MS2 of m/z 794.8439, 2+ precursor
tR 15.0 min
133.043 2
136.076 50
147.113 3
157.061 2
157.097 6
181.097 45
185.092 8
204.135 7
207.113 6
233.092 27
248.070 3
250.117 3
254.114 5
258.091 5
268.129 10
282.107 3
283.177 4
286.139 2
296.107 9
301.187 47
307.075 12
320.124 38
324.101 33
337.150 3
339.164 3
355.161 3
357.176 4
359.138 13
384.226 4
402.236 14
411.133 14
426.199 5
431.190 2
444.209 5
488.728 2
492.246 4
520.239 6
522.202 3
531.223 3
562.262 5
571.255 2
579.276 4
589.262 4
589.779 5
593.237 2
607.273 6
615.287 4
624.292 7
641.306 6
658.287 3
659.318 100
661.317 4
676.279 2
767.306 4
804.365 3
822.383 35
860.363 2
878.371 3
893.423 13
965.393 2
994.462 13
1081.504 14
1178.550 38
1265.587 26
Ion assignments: 147.113: y1, 204.135: y2, 301.187: y3, 402.236: y4, 562.262: y5, 659.318: y6, 822.383: y7, 893.423: y8, 994.462: y9, 1081.504: y10, 1178.550: y11, 589.779: y11++, 1265.587: y12, 324.101: b2, 411.133: b3, 767.306: b7, 283.177: y3-H2O, 384.226: y4-H2O, 641.306: y6-H2O, 804.365: y7-H2O, 488.728: y9-H2O++, 624.292: y12-H2O++, 296.107: a2, 157.097: int(SP-CO), 185.092: int(SP), 248.070: int(C(cam)S), 258.091: int(PC(cam)), 268.129: int(PST-H2O), 286.139: int(PST), 357.176: int(PSTA), 359.138: int(PC(cam)T), 520.239: int(PSTAY), 522.202: int(YPC(cam)T), 133.043: imm(C(cam)), 136.076: imm(Y)
Best candidate: YC(cam)SPSTAYPC(cam)TPGK (99%)
Formula: C68H101N17O23S2
Backbone bonds with an ion: 12 of 13
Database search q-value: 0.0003
Neutral mass: 1587.673 Da

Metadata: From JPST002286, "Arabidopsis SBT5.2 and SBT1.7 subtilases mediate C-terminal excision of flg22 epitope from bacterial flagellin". Apoplastic fluid or o-chlorophenol-extracted culture medium proteins (or gel pieces) reduced with TCEP, alkylated, Lys-C/trypsin digested, C18 desalted; flagellin digests extracted without trypsin. Nano-LC C18, Q Exactive DDA, HCD top10. Recorded for this sample: organism: Arabidopsis thaliana; strain: Columbia; material: native 2D gel piece of submerged culture medium; genotype: wild type; medium: B5 liquid medium with 1% sucrose; extract: in-gel Lys-C/trypsin digest; in-gel activity: highest active spot. Proteolysis: trypsin. Tandem mass spectra were obtained on Q Exactive by means of HCD fragmentation.